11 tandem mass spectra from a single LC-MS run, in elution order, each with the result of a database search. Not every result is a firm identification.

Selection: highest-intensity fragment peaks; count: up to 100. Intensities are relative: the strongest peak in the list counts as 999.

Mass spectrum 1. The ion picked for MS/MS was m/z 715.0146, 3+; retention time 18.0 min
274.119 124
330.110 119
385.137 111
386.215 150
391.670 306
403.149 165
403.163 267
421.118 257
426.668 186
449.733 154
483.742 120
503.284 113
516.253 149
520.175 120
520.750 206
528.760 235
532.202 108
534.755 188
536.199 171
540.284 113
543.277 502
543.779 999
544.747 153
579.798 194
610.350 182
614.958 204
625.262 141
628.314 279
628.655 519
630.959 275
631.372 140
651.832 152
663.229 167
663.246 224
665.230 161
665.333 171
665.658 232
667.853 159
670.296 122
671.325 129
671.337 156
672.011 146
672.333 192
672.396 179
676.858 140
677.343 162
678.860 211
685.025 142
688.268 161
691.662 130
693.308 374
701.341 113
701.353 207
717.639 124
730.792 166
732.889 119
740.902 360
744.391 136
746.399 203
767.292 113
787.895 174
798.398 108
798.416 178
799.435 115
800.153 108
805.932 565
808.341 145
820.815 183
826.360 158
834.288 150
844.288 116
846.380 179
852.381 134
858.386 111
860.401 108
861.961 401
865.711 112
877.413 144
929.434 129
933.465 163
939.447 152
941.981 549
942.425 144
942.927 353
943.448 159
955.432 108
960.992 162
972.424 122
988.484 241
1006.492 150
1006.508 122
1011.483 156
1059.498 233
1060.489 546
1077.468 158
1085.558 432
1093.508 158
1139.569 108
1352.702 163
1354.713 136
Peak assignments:
y4 503.284
y5 631.372
y6 746.399
y8 988.484
y9 1085.558
y9²⁺ 543.277
y12 1352.702
y12²⁺ 676.858
y13²⁺ 740.902
y15²⁺ 861.961
y16²⁺ 941.981
y17²⁺ 1006.508
y17³⁺ 671.337
b3 421.118
b5 663.246
b16²⁺ 942.425
y9-NH3²⁺ 534.755
y10-NH3 1139.569
y12-H2O²⁺ 667.853
y16-NH3²⁺ 933.465
b9-H2O²⁺ 520.750
internal EC[Carbamidomethyl]L 403.163
internal EC[Carbamidomethyl]LE 532.202
ID: MEC[Carbamidomethyl]LEKPVAPQNDKNEIK (confidence 99%)
Mods: carbamidomethylation on C3
Formula: C90H151N25O31S2
Calculated monoisotopic mass: 2142.0449 Da
Error: -10.7 ppm
Bonds covered: 11 of 17
Measured neutral mass: 2142.022 Da

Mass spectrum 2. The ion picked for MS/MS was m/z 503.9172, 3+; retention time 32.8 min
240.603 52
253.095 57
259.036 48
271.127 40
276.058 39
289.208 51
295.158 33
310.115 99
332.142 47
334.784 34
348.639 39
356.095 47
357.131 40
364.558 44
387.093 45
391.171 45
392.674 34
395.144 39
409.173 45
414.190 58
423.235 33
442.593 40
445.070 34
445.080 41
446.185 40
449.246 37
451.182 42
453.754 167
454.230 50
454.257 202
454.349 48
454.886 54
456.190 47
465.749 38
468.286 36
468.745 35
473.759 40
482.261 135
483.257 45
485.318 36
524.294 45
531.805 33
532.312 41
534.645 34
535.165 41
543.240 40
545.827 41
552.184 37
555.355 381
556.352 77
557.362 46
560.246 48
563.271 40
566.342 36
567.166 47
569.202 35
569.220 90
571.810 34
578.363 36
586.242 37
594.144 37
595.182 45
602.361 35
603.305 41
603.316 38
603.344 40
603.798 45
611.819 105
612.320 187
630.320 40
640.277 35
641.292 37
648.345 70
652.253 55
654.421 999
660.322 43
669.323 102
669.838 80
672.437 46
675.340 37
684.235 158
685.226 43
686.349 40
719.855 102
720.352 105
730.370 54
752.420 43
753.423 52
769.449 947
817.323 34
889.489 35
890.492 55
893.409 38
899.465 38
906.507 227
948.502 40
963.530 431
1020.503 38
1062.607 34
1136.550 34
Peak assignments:
y5 555.355
y6 654.421
y7 769.449
y8 906.507
y8²⁺ 453.754
y9 963.530
y9²⁺ 482.261
y10 1062.607
y10²⁺ 531.805
y11²⁺ 611.819
y12²⁺ 669.323
y13²⁺ 719.855
y7-NH3 752.420
y8-NH3 889.489
y9-NH3²⁺ 473.759
y11-NH3²⁺ 603.305
y12-H2O²⁺ 660.322
internal GHD 310.115
y13²⁺ 13C 720.352
ID: ATDC[Carbamidomethyl]VGHDVAT[Dehydrated]LLR (confidence 80%)
Measured neutral mass: 1508.730 Da

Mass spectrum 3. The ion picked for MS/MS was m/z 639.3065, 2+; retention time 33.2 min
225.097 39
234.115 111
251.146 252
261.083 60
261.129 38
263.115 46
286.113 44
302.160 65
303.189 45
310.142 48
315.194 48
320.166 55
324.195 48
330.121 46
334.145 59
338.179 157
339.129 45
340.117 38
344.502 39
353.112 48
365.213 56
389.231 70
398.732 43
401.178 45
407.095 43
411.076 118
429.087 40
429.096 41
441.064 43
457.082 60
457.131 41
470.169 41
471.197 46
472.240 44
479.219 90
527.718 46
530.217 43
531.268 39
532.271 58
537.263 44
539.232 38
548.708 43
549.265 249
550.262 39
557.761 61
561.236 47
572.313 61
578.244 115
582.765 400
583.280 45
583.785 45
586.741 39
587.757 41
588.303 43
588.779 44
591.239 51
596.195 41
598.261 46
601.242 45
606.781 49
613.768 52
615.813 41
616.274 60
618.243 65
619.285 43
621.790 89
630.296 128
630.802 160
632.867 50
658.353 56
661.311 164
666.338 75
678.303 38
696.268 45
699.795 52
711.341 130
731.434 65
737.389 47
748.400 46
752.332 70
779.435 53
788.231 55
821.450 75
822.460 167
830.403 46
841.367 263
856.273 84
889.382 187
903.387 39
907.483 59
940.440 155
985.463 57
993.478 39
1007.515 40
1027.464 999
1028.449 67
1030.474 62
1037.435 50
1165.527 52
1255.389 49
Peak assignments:
y3 389.231
y4 549.265
y5 678.303
y6 841.367
y7 940.440
y8 1027.464
y9²⁺ 582.765
b2 251.146
b3 338.179
b7 889.382
b3-H2O 320.166
b6-H2O 711.341
precursor-H2O²⁺ 630.296
internal HS 225.097
precursor-H2O²⁺ 13C 630.802
ID: LHSVYEC[Carbamidomethyl]IEK (confidence 99%)
Mods: carbamidomethylation on C7
Formula: C56H88N14O18S
Calculated monoisotopic mass: 1276.6122 Da
Error: -10.7 ppm
Bonds covered: 7 of 9
Measured neutral mass: 1276.598 Da

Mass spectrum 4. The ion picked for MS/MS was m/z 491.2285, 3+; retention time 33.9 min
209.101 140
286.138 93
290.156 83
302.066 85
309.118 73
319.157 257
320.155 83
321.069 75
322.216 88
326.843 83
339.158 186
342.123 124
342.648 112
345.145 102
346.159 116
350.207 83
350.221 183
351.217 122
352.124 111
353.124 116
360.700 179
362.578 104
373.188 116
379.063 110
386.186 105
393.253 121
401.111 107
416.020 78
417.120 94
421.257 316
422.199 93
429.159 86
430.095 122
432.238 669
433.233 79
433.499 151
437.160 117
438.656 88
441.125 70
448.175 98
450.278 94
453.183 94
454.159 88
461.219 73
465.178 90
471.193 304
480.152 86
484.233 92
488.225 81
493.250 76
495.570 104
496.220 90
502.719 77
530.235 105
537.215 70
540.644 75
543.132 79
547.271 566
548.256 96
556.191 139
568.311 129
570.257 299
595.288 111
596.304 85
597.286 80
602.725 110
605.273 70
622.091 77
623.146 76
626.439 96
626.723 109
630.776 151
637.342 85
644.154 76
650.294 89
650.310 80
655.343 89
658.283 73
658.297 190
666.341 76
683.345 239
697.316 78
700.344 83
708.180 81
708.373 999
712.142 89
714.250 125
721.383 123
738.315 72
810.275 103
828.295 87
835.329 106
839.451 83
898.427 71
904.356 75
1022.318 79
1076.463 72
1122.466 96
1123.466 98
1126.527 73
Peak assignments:
y3 319.157
y4 432.238
y5 547.271
y6 658.297
y8 904.356
y10 1122.466
b3 350.221
b4 421.257
b5 568.311
b6 683.345
y5-NH3 530.235
a3 322.216
internal DLG 286.138
internal AFDM 465.178
internal HAFD 471.193
y10 13C 1123.466
ID: IVHAFDME[Dehydrated]DLGDK (confidence 85%)
Mods: dehydration on E8
Formula: C65H98N16O21S
Calculated monoisotopic mass: 1470.6813 Da
Error: -12.0 ppm
Bonds covered: 8 of 12
Measured neutral mass: 1470.664 Da

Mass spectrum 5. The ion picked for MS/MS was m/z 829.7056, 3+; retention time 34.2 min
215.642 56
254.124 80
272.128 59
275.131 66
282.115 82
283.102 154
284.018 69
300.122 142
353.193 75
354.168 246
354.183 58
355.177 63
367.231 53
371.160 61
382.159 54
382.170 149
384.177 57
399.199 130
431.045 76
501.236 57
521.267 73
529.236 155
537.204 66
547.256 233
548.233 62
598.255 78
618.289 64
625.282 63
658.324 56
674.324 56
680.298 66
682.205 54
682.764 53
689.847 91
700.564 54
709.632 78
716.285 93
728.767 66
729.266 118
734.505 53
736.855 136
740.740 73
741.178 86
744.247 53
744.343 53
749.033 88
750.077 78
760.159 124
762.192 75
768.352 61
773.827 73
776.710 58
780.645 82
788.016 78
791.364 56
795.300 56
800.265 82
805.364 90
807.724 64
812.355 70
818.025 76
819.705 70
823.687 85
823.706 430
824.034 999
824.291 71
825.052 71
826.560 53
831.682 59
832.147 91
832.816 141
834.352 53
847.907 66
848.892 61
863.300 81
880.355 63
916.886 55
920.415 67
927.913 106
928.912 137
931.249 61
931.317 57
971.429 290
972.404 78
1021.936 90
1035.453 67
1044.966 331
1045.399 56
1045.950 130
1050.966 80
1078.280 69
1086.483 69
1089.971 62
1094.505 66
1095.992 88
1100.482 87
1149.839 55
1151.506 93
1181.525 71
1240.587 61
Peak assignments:
y10 1240.587
y14²⁺ 847.907
y15²⁺ 927.913
y16²⁺ 971.429
y17²⁺ 1044.966
y18²⁺ 1094.505
y19²⁺ 1151.506
b3 300.122
b4 399.199
b8 880.355
y4-H2O 521.267
y5-H2O 658.324
b3-H2O 282.115
b3-NH3 283.102
b4-NH3 382.170
b5-NH3 529.236
a3 272.128
precursor-H2O³⁺ 823.706
precursor-NH3³⁺ 824.034
ID: QGNVFSC[Carbamidomethyl]SVMHEALHNHYTQK (confidence 90%)
Mods: carbamidomethylation on C7
Formula: C106H159N33O33S2
Calculated monoisotopic mass: 2486.1219 Da
Error: -10.8 ppm
Bonds covered: 8 of 20
Measured neutral mass: 2486.095 Da

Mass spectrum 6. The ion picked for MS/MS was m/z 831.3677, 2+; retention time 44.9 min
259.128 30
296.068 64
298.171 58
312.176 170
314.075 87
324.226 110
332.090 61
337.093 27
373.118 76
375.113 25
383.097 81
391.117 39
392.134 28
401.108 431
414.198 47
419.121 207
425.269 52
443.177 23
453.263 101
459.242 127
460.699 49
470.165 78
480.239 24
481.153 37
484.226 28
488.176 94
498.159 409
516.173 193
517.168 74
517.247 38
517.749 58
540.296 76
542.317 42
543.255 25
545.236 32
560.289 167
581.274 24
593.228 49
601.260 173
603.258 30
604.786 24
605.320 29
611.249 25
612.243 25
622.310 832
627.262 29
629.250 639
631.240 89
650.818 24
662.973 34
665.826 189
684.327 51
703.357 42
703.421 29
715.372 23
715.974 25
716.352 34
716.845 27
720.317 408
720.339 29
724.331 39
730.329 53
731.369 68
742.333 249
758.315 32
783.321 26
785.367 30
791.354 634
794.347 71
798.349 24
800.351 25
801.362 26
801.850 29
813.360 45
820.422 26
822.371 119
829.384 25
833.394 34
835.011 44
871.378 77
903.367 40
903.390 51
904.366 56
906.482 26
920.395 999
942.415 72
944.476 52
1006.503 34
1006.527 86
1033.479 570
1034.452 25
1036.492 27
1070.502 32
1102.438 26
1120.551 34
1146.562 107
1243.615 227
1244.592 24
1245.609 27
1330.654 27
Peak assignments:
y2 312.176
y3 459.242
y4 560.289
y5 720.317
y6 791.354
y7 920.395
y7²⁺ 460.699
y8 1033.479
y8²⁺ 517.247
y9 1146.562
y10 1243.615
y10²⁺ 622.310
y11 1330.654
y11²⁺ 665.826
y12²⁺ 716.352
b3 332.090
b4 419.121
b5 516.173
b6 629.250
b7 742.333
b8 871.378
b9 942.415
b10 1102.438
y7-NH3 903.367
b3-H2O 314.075
b4-H2O 401.108
b5-H2O 498.159
b6-H2O 611.249
b7-H2O 724.331
a5 488.176
a6 601.260
internal SPL 298.171
internal PLL 324.226
internal PLLE 453.263
internal PLLEAC[Carbamidomethyl] 684.327
ID: C[Pyro-carbamidomethyl]STSPLLEAC[Carbamidomethyl]TFHR (confidence 75%)
Measured neutral mass: 1660.721 Da

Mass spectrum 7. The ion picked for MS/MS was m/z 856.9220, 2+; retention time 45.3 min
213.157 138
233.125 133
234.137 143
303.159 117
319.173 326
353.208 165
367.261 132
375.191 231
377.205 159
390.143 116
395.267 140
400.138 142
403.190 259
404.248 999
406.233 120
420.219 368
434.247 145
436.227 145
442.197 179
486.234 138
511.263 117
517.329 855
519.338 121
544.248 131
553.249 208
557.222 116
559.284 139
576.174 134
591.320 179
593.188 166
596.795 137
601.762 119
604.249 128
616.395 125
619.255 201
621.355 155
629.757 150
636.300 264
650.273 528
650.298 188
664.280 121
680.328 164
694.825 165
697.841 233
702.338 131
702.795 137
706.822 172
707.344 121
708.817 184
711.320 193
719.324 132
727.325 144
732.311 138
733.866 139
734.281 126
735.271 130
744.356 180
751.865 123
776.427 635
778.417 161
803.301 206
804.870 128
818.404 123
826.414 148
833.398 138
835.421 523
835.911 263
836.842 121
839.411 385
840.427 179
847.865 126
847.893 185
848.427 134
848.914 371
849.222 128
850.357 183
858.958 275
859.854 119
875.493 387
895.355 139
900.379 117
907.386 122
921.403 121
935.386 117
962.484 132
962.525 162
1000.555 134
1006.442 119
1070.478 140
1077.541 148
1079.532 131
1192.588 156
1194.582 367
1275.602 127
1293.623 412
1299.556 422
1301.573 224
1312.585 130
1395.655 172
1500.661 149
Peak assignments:
y4 404.248
y5 517.329
y6 616.395
y7 776.427
y8 875.493
y9 962.525
y10 1077.541
y11 1192.588
y11²⁺ 596.795
y12 1293.623
y13²⁺ 697.841
b2 319.173
b3 420.219
b5 636.300
y12-H2O 1275.602
b3-NH3 403.190
b5-NH3 619.255
b6-NH3 734.281
ID: K[Carbamyl]FTTDDSVC[Carbamidomethyl]VLGISK (confidence 90%)
Mods: carbamylation on K1 and carbamidomethylation on C9
Formula: C73H121N19O26S
Calculated monoisotopic mass: 1711.8451 Da
Error: -9.1 ppm
Bonds covered: 10 of 14
Measured neutral mass: 1711.829 Da

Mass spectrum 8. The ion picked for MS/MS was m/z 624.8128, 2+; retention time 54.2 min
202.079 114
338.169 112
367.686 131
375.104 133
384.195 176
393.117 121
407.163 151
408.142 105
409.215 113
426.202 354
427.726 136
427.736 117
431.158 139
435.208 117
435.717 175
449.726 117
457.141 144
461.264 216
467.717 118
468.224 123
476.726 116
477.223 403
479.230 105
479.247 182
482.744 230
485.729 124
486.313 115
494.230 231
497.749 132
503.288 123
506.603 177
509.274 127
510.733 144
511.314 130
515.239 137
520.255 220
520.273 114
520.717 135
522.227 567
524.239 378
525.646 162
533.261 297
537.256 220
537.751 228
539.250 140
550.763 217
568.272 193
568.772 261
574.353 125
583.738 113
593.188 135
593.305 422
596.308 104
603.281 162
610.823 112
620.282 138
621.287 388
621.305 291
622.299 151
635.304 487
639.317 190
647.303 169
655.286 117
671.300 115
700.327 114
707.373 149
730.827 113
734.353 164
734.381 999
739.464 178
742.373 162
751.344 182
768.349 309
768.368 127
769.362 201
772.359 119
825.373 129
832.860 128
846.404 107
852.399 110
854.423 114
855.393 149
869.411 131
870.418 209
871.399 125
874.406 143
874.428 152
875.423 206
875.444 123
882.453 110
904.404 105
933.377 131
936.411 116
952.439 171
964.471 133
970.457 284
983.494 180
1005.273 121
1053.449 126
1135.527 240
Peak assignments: no ion series assigned
ID: no reliable match
Measured neutral mass: 1247.611 Da

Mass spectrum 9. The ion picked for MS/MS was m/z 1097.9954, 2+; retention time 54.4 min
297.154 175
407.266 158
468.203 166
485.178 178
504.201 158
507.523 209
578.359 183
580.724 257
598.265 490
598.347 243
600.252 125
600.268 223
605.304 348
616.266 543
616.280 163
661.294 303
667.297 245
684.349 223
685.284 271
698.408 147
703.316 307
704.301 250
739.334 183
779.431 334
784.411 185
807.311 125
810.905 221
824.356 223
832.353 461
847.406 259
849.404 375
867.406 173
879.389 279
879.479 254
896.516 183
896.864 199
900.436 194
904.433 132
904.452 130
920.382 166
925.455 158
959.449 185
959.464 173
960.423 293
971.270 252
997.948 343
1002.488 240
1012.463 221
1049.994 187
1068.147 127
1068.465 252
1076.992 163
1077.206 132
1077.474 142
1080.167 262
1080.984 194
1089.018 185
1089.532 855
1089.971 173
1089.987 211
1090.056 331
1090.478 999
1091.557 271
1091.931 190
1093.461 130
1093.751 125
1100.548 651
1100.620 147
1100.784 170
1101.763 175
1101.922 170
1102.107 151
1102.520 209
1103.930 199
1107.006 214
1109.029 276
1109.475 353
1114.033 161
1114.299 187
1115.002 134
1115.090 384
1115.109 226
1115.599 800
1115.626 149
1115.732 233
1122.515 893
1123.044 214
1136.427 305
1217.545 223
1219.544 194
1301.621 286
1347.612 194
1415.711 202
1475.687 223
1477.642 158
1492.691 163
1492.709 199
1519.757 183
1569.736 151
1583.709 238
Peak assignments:
y3 407.266
y4 578.359
y6 779.431
y8 1102.520
y9 1217.545
y11 1492.691
b5 616.280
b6 703.316
b9 1093.461
y9-H2O²⁺ 600.268
y11-NH3 1475.687
y15-NH3²⁺ 959.449
b4-H2O 485.178
b5-H2O 598.265
b7-H2O 832.353
b8-H2O 960.423
ID: EMQNLSFQDC[Carbamidomethyl]YSNK[Carbamyl]FLK (confidence 35%)
Measured neutral mass: 2193.976 Da

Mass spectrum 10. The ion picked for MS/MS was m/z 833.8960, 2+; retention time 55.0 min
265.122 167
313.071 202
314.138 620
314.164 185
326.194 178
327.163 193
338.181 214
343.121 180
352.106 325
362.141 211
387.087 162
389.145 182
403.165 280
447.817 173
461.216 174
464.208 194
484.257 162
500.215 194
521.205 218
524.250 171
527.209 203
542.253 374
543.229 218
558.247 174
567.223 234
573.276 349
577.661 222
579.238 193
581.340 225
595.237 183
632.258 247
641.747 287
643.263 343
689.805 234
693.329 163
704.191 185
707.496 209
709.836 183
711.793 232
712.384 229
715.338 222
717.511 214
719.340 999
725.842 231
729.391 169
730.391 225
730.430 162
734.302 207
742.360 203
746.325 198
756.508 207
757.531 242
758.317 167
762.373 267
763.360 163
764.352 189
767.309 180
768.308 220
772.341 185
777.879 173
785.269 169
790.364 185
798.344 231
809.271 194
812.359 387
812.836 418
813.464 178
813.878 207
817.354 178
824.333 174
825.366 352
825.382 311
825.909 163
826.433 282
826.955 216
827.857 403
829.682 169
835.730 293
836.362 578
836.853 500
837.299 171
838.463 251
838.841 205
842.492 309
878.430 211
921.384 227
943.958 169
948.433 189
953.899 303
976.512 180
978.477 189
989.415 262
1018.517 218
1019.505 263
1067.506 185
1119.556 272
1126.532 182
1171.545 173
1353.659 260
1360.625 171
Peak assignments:
y6 719.340
y8 1018.517
y9 1119.556
y11 1353.659
b4 461.216
b6-NH3 632.258
b7-H2O 817.354
precursor-NH3²⁺ 825.382
ID: NAQFSTWIFEGRPN (confidence 40%)
Measured neutral mass: 1665.777 Da

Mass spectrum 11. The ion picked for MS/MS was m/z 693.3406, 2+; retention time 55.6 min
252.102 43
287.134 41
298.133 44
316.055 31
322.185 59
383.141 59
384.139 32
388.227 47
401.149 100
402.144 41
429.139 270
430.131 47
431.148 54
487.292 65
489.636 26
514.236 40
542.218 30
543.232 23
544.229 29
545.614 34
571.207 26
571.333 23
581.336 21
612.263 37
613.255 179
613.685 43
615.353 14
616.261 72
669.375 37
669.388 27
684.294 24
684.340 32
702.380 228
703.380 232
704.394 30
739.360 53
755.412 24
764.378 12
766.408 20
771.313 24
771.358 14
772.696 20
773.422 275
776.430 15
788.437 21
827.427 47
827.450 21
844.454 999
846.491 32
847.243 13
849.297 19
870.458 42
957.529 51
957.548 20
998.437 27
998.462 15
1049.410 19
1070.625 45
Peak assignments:
y3 388.227
y4 487.292
y5 615.353
y6 702.380
y7 773.422
y8 844.454
y9 957.548
y10 1070.625
b3 316.055
b4 429.139
b5 542.218
b6 613.255
b7 684.294
b8 771.313
b10 998.462
y7-H2O 755.412
y8-NH3 827.427
precursor-H2O²⁺ 684.340
internal ASQ 287.134
ID: C[Pyro-carbamidomethyl]GDLLAASQVVNR (confidence 70%)
Measured neutral mass: 1384.667 Da

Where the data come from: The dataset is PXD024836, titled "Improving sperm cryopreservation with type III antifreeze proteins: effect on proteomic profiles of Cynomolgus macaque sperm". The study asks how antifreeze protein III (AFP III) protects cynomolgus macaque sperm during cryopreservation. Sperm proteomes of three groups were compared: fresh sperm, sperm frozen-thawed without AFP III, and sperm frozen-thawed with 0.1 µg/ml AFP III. Sample conditions: organism: Macaca fascicularis; material: sperm. Protease for the digest: trypsin. The measurements were made on timsTOF Pro.